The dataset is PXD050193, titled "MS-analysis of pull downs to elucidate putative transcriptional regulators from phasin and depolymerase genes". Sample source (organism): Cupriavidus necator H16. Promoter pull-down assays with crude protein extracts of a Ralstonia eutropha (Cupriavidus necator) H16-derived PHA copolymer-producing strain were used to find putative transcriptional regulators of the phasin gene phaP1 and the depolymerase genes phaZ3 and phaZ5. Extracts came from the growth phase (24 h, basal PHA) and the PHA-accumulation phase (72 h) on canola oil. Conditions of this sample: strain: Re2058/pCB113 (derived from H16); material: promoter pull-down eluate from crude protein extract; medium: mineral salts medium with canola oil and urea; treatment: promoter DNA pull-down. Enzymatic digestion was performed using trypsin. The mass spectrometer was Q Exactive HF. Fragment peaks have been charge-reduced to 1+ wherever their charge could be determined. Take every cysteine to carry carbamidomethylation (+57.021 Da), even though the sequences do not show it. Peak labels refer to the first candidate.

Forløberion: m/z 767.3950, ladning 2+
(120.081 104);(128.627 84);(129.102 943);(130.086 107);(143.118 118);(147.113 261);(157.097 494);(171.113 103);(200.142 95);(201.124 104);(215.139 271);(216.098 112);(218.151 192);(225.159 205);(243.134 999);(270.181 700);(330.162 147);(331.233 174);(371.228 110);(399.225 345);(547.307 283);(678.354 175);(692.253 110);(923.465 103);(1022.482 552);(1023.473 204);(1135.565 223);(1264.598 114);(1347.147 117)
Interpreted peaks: {"147.113": "y1 +K", "218.151": "y2 +A", "331.233": "y3 +L", "547.307": "y5 +SE", "678.354": "y6 +M", "1022.482": "y9 +SQE", "1135.565": "y10 +I", "1264.598": "y11 +E", "157.097": "b2 +GV", "270.181": "b3 +L", "399.225": "b4 +E", "130.086": "y1-NH3", "201.124": "y2-NH3", "129.102": "a2", "371.228": "a4", "215.139": "internal LE-CO", "216.098": "internal SQ", "243.134": "internal LE"}
Candidates: {"GVLEISQEMSELAK": "firm, 99%"}
Modified residues: none; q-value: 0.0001; Observed mass: 1532.775 Da; Order taken from the database: G1-V2, S6-E8, S10-E11